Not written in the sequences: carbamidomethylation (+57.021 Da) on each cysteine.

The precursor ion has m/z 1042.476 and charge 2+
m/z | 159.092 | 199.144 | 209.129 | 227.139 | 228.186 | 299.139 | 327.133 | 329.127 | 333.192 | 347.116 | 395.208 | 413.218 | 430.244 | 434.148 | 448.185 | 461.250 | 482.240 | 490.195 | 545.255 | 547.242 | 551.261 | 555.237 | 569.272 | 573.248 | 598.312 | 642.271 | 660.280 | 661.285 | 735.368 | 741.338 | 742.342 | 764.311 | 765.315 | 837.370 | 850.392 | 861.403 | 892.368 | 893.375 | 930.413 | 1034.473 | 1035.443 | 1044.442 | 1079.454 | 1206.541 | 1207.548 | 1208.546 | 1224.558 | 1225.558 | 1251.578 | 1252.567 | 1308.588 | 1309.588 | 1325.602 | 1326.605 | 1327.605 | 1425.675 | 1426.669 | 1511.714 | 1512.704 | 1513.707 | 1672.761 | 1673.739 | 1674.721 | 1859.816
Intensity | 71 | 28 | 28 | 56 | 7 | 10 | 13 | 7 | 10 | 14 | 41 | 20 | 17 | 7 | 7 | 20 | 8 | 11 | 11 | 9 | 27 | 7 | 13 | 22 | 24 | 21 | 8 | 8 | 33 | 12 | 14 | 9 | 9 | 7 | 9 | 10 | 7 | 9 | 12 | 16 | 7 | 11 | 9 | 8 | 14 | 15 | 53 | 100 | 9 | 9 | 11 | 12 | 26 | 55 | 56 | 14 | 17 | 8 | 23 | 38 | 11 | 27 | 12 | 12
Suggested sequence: (+26)-ISWCSVTPNYDHHGAWK, 85%
Theoretical neutral mass: 2082.9370 Da
Explained intensity: 46%
Measured neutral mass: 2082.937 Da
Order taken from the database: I1-S2, P8-Y10, G14-A15, W16-K17
Labelled peaks: 159.092 imm(W), 199.144 a2, 209.129 b2-H2O, 227.139 b2, 333.192 y2, 347.116 internal WC, 395.208 b3-H2O, 413.218 b3, 434.148 internal SWC, 448.185 internal CSVT, 461.250 y4, 490.195 internal PNYD, 545.255 a4, 555.237 b4-H2O, 573.248 b4, 598.312 y5, 642.271 b5-H2O, 660.280 b5, 735.368 y6, 741.338 b6-H2O, 764.311 internal PNYDHH, 850.392 y7, 1206.541 y10-H2O, 1224.558 y10, 1325.602 y11, 1511.714 y13

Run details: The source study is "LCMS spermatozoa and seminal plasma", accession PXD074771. Species sampled: Equus caballus. Sample details: material: spermatozoa (semen pellet). The proteins had been digested by trypsin. For these measurements the instrument was Q Exactive HF and fragmentation was done by HCD.